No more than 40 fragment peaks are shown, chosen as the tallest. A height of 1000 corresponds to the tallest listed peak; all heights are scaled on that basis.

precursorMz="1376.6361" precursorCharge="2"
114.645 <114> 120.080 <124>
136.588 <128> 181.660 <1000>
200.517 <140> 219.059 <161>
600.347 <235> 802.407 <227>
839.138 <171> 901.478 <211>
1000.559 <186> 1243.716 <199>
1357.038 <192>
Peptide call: ELGFDDAASDEMTEGLAVVSDLSGPAR [toss-up]
Identified fragments: 600.347 y6; 802.407 y8; 901.478 y9; 1000.559 y10; 120.080 immonium F

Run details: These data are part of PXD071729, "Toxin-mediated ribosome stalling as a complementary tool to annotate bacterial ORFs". This one is from Mycobacterium tuberculosis H37Rv. Protein cleavage by trypsin. Recorded on Orbitrap Eclipse.